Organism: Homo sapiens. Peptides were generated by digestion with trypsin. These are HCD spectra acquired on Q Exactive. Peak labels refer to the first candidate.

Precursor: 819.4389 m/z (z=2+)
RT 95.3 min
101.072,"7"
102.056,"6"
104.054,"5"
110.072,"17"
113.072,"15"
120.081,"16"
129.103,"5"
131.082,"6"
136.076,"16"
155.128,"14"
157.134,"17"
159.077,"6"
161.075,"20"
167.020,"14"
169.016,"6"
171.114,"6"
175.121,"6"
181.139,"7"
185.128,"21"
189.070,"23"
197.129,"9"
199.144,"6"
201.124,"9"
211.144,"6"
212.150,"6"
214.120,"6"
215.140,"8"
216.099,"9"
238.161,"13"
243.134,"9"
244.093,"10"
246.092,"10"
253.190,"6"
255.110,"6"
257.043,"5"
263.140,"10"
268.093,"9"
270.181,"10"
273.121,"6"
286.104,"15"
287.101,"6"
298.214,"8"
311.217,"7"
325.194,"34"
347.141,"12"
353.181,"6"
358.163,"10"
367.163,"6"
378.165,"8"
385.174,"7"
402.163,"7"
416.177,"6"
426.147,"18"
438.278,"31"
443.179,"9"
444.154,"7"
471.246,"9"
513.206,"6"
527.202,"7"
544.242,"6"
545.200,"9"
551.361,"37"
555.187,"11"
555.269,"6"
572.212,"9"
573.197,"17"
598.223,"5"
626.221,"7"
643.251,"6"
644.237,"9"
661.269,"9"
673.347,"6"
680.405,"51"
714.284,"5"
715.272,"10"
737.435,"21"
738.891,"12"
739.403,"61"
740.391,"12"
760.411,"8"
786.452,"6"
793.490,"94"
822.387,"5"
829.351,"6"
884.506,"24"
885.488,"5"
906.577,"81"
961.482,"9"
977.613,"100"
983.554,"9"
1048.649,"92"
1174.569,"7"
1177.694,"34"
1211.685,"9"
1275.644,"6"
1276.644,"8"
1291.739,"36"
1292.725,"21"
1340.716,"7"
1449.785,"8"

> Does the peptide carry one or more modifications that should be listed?
Yes, the peptide bears a heavy SILAC label on R16.

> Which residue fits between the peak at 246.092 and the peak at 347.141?
Taking the difference yields 101.049, in agreement with threonine (T), residue mass 101.048.

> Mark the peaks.
y1 = 181.139; y2 = 238.161; y3 = 325.194; y4 = 438.278; y5 = 551.361; y6 = 680.405; y7 = 793.490; y8 = 906.577; y9 = 977.613; y10 = 1048.649; y11 = 1177.694; y12 = 1291.739; b2 = 189.070; b3 = 246.092; b4 = 347.141; b7 = 661.269; b5-NH3 = 444.154; b6-H2O = 572.212; b6-NH3 = 573.197; b7-H2O = 643.251; b7-NH3 = 644.237; b8-H2O = 714.284; b8-NH3 = 715.272; a2 = 161.075; internal GT-CO = 131.082; internal AI-CO = 157.134; internal GT = 159.077; internal AI = 185.128; internal LS = 201.124; internal IE-CO = 215.140; internal TN = 216.099; internal IE = 243.134; internal NE = 244.093; internal GTN-H2O = 255.110; internal GTN = 273.121; internal AII = 298.214; internal GTNE = 402.163; internal TNEA = 416.177; imm(E) = 102.056; imm(M) = 104.054

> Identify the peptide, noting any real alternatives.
{"GMGTNEAAIIEILSGR[+6.0201]": "99%"}

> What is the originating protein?
Annexin A13 (ANXA13, P27216), residues 29 to 44.